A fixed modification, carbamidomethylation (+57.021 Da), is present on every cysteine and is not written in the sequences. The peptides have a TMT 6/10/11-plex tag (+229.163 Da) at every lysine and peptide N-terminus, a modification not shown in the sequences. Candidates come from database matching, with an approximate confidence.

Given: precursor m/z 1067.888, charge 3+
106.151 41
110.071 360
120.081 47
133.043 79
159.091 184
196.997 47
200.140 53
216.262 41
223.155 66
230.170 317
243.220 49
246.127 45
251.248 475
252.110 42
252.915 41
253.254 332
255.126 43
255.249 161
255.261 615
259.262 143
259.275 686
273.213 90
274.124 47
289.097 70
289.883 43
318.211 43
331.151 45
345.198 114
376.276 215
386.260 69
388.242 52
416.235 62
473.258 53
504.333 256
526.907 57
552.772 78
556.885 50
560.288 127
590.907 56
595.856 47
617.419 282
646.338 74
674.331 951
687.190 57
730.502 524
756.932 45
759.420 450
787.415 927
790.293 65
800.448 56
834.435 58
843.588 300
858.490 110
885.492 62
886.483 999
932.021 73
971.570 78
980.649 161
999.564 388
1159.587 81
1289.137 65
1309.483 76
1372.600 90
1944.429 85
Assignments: {"y1 +K": 376.276, "y2 +Q": 504.333, "y3 +L": 617.419, "y4 +L": 730.502, "y5 +L": 843.588, "y6 +H": 980.649, "b1 +D": 345.198, "b2 +A": 416.235, "b3 +G": 473.258, "b4 +S": 560.288, "b5 +N": 674.331, "b6 +L": 787.415, "b7 +V": 886.483, "b8 +I": 999.564, "a2": 388.242, "a5": 646.338, "a6": 759.420, "a7": 858.490, "a8": 971.570, "int. IC-CO": 246.127, "int. NH": 252.110, "int. IC": 274.124, "int. CQ": 289.097, "imm(H)": 110.071, "imm(F)": 120.081, "imm(C(cam))": 133.043, "imm(W)": 159.091, "tag ion": 230.170}
ID: DAGSNLVICQWGFDDEANHLLLQK
ID confidence: confident, 99%
Monoisotopic mass: 3200.6330 Da
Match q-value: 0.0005
Protein: T-complex protein 1 subunit epsilon (MGAL_10B076912, A0A8B6BGH3)
Position in protein: 294-317
Species: Mytilus galloprovincialis
Measured neutral mass: 3200.642 Da
Order not shown by the fragments: C9-N18

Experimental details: Sample organism: Mytilus galloprovincialis. Conditions of this sample: run type: fraction series; material: hemocytes; tmt mix: 5 control and 5 Vibrio splendidus infected pools; fraction: high pH fraction 6. Digestion: trypsin. The instrument was LTQ Orbitrap Elite.